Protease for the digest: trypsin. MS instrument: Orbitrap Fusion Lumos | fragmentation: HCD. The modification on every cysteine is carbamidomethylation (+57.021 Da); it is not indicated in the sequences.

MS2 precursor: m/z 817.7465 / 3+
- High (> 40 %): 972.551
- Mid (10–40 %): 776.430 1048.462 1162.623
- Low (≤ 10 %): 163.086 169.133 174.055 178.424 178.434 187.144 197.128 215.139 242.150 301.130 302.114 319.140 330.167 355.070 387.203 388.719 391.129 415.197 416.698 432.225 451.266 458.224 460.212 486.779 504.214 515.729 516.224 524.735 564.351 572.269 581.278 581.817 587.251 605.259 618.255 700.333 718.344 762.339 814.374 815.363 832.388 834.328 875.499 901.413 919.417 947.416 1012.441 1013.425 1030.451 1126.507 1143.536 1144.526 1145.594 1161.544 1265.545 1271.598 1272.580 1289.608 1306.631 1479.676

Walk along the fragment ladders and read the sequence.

The precursor m/z of 817.7465 at charge 3+ translates to a neutral mass of 2450.218 Da.

Take water plus a proton (19.018) as the start and read the y series from the C-terminus:
y? 451.266: +432.248 = an unresolved gap
y? 564.351: +113.085 = L/I
y? 776.430: +212.079 = tentatively D + P, order unknown
y? 875.499: +99.069 = V
y? 972.551: +97.052 = P
y? 1162.623: +190.072 = W(+3.99)
What remains between the final y ion and the whole peptide (MH+)? 1288.60 = an unresolved gap

b ladder from the N-terminus, baseline proton = 1.007:
b2 215.139: +214.132 = tentatively L/I + T, order unknown
b3 330.167: +115.028 = D
b4 458.224: +128.057 = Q
b5 605.259: +147.035 = M(+15.99)
b6 718.344: +113.085 = L/I
b7 832.388: +114.044 = N
b8 919.417: +87.029 = S
b9 1048.462: +129.045 = E
b10 1161.544: +113.082 = L/I
b11 1289.608: +128.064 = Q
b12 1479.676: +190.068 = W(+3.99)

Result: [214.132]DQM(ox)LNSELQW(kyn)PV[212.079]L[432.248], incomplete where a mass is shown. L is written for L/I.

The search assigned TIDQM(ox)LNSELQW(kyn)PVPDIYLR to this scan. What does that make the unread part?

TI accounts for the 214.132 gap (calc. 214.132).
PD accounts for the 212.079 gap (calc. 212.080).
YLR accounts for the 432.248 gap (calc. 432.249).
Its calculated mass is 2450.215 Da, and the precursor gives 2450.218.

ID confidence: 0.90
Annotation:
451.27: y3
564.35: y4
776.43: y6
388.72: y6^2+
875.50: y7
972.55: y8
486.78: y8^2+
1162.62: y9
581.82: y9^2+
215.14: b2
330.17: b3
458.22: b4
605.26: b5
718.34: b6
832.39: b7
919.42: b8
1048.46: b9
1161.54: b10
1289.61: b11
1479.68: b12
1145.59: y9-NH3
197.13: b2-H2O
587.25: b5-H2O
700.33: b6-H2O
814.37: b7-H2O
815.36: b7-NH3
901.41: b8-H2O
1030.45: b9-H2O
1143.54: b10-H2O
1144.53: b10-NH3
1271.60: b11-H2O
1272.58: b11-NH3
187.14: a2
242.15: internal LQ
319.14: internal QW(kyn)
387.20: internal W(kyn)PV
391.13: internal DQM(ox)
432.23: internal LQW(kyn)
504.21: internal IDQM(ox)